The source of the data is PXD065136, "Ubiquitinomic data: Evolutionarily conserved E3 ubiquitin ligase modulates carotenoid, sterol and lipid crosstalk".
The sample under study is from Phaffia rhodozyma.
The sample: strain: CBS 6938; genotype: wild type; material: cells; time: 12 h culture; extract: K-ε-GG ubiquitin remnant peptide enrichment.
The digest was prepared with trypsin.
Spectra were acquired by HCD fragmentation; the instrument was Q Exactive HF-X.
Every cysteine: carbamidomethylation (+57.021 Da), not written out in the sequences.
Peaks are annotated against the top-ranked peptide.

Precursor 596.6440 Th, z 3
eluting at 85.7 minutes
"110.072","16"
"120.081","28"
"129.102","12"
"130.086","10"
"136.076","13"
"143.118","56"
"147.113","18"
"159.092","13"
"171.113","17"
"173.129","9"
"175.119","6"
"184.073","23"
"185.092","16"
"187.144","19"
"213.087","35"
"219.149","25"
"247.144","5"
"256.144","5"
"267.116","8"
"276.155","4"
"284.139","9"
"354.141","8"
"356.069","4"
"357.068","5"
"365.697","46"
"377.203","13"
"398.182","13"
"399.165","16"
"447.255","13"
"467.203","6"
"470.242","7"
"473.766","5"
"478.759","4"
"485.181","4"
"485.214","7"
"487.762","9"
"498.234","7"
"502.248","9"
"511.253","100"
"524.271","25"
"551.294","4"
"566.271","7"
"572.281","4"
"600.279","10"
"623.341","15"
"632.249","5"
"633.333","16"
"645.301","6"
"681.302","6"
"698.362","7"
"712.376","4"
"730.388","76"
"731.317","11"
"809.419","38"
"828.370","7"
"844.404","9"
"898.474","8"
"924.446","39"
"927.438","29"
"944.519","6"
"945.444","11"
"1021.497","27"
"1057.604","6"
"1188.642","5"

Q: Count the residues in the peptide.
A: Its length is 15 residues.

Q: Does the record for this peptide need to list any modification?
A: Negative.

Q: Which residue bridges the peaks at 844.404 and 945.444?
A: Gap 101.040: threonine (T), residue mass 101.048.

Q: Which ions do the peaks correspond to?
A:
* 147.113 = y1 +K
* 447.255 = y4 +NSV
* 633.333 = y5 +W
* 730.388 = y6 +P
* 365.697 = y6²⁺
* 944.519 = y8 +TI
* 1057.604 = y9 +L
* 1188.642 = y10 +M
* 247.144 = b2 +VF
* 600.279 = b5 +TDH
* 731.317 = b6 +M
* 844.404 = b7 +L
* 945.444 = b8 +T
* 129.102 = y1-H2O
* 130.086 = y1-NH3
* 712.376 = y6-H2O
* 927.438 = b8-H2O
* 219.149 = a2
* 572.281 = a5
* 354.141 = int. TDH
* 398.182 = int. PWN
* 485.181 = int. TDHM
* 485.214 = int. PWNS
* 110.072 = imm H
* 120.081 = imm F
* 159.092 = imm W

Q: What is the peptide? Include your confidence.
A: VFTDHMLTIPWNSVK (confidence 0.99)

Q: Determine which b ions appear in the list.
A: b2, b5, b6, b7 and b8.

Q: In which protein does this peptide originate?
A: Branched-chain-amino-acid aminotransferase (A0A0F7SL73), residues 83 to 97.

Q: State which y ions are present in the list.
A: y1, y4, y5, y6, y8, y9 and y10.

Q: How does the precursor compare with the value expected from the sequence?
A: A theoretical m/z of 596.6432 puts the error at +1.4 ppm.